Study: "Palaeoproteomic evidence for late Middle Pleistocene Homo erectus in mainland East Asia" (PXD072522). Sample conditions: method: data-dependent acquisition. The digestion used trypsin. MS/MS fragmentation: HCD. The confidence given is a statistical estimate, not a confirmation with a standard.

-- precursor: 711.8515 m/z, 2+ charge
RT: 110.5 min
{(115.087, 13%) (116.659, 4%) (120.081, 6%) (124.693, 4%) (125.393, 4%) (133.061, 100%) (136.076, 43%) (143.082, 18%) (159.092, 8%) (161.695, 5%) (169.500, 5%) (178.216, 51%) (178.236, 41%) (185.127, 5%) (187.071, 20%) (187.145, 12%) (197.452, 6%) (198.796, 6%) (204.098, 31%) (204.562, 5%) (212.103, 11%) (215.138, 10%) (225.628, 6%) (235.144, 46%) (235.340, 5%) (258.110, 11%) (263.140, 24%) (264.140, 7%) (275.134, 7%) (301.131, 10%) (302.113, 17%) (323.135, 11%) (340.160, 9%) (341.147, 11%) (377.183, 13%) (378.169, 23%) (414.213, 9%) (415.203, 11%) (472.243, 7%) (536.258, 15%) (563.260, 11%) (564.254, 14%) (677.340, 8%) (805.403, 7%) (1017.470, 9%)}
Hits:
  YVN[Deamidated]WIQQ[Deamidated]TIAAN (prob. 0.70)
  YVN[Deamidated]WIQ[Deamidated]QTIAAN (prob. 0.20)
  YVNWIQ[Deamidated]Q[Deamidated]TIAAN (prob. 0.05)
Positional isomers that this scan does not fully resolve.
Neutral mass: 1421.688 Da
Labelled peaks for the first candidate: 133.06 (y1), 235.14 (a2), 136.08 (imm Y), 204.10 (y2), 263.14 (b2), 378.17 (b3), 187.07 (y2-17), 143.08 (int. AA), 302.11 (int. N[Deamidated]W), 564.25 (b4), 115.09 (int. AA-28), 187.15 (int. TI-28), 258.11 (y3-17), 215.14 (int. TI), 1017.47 (b8-18), 677.34 (b5), 159.09 (imm W), 472.24 (y5-17), 805.40 (b6), 275.13 (y3)